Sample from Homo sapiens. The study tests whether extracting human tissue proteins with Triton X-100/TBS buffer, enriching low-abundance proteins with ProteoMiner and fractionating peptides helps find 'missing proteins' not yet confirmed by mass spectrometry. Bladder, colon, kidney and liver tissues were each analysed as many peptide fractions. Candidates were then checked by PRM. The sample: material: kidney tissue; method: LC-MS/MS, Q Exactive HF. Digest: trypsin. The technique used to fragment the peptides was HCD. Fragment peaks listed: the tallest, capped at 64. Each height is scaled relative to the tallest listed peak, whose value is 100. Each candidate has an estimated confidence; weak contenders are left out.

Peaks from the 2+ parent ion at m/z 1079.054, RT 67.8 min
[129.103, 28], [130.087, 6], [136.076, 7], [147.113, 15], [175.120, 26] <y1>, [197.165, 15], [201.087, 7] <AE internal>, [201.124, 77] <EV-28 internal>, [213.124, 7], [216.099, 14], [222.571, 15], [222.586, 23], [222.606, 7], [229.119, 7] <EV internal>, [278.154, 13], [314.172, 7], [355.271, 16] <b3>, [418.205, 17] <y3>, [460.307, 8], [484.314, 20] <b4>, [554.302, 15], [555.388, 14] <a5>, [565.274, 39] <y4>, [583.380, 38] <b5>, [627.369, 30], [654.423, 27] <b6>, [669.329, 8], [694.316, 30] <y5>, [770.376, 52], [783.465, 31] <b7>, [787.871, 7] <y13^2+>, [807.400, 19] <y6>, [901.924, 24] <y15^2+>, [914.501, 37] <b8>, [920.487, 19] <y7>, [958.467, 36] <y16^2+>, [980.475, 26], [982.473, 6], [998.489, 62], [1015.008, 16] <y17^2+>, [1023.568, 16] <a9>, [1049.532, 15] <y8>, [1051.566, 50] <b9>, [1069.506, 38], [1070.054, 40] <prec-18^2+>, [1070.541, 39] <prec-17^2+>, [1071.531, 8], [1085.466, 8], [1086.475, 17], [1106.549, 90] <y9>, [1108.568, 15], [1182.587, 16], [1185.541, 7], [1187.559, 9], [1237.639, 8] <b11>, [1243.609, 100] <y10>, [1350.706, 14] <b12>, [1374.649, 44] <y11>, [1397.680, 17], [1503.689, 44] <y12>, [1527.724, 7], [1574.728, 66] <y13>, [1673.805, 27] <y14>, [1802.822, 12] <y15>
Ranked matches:
* KLIEVAEMHGELIEFNER, 99%
Elemental formula: C95H153N25O30S
Calculated mass: 2156.0936 Da
Species: Homo sapiens
Observed mass: 2156.093 Da
Residues whose order the peaks leave open: N16-E17